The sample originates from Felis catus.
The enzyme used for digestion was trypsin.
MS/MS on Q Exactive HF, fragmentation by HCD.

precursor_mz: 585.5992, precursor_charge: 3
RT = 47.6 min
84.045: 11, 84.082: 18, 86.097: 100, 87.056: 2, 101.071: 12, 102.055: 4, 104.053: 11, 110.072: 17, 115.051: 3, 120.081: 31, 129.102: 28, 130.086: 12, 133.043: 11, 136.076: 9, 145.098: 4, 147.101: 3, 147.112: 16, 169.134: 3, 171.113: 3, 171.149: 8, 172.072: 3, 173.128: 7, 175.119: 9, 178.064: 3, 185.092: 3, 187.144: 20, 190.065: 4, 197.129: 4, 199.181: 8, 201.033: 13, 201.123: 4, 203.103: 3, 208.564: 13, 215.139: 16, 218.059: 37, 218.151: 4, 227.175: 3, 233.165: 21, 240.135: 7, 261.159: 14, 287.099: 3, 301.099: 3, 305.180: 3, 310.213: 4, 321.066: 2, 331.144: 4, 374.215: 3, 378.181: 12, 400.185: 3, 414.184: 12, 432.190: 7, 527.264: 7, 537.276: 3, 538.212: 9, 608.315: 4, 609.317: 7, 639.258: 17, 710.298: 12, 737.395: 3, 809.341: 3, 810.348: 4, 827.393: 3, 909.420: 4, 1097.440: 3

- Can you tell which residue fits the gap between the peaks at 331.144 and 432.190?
  The residue mass of threonine (T) is 101.048, which matches the gap of 101.046.

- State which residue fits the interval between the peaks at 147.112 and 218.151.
  The residue mass of alanine (A) is 71.037, which matches the gap of 71.039.

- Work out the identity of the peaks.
  84.08 immonium K-NH3, 86.10 immonium L/I, 87.06 internal GG-CO, 115.05 internal GG, 129.10 y1-H2O, 130.09 y1-NH3, 133.04 immonium C(cam), 147.11 y1, 171.11 internal IG, 172.07 internal GGG, 187.14 internal IT-CO, 190.07 a2, 197.13 internal IT-H2O, 199.18 internal II-CO, 201.12 y2-NH3, 215.14 internal IT, 218.06 b2, 218.15 y2, 227.18 internal II, 287.10 internal GGGD, 331.14 b3, 378.18 y3, 414.18 b4-H2O, 432.19 b4, 527.26 b5-H2O, 538.21 y4, 639.26 y5, 710.30 y6, 1097.44 y11

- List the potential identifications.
  1. GC[Carbamidomethyl]ITIIGGGDTATC[Carbamidomethyl]C[Carbamidomethyl]AK	99%

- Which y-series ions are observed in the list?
  y1, y2, y3, y4, y5, y6 and y11.

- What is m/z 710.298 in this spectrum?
  For m/z 710.298, the assignment is y6: the last 6 residues (ATCCAK), charge 1+.